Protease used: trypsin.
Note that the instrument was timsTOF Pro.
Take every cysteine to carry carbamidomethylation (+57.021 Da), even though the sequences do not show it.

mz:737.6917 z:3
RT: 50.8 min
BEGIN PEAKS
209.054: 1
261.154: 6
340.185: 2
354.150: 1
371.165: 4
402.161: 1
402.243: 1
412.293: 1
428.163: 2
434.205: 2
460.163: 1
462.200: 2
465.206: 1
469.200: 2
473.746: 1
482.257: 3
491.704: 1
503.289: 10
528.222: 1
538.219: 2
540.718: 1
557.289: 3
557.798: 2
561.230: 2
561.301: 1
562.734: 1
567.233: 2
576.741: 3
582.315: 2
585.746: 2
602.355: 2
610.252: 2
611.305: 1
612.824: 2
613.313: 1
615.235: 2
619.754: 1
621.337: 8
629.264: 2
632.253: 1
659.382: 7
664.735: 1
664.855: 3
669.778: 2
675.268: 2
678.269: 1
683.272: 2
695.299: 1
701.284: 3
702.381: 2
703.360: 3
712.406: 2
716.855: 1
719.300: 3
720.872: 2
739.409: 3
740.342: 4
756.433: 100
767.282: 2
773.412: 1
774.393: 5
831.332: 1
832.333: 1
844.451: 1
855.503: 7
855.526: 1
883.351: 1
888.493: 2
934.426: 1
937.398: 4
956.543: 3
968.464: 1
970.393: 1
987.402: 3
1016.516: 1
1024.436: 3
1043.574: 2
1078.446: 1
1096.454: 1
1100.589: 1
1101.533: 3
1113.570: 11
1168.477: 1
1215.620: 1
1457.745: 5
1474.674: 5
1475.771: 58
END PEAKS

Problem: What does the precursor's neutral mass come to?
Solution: That works out to 2210.053 Da: (m/z − 1.00728) × 3.

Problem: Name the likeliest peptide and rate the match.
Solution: NQQSSSSFASSGSTVPGVTGGLR
Chance of being right: 0.99
Alternative assignments: none

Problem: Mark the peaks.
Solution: {"y8": 756.43, "y16-NH3": 1475.77, "y5": 503.29, "y7": 659.38, "y9": 855.50, "b9": 937.40, "b3": 371.17, "y15-NH3^2": 664.86, "y10": 956.54, "y8-NH3": 739.41, "b10": 1024.44, "b7": 719.30, "b7-H2O": 701.28, "y6": 602.36, "y11": 1043.57, "b6-NH3": 615.24, "y12": 1100.59, "y4": 402.24, "b12": 1168.48, "b6": 632.25}

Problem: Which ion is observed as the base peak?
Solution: At m/z 756.433 the ion is y8, which denotes the last 8 residues (PGVTGGLR), charge 1+.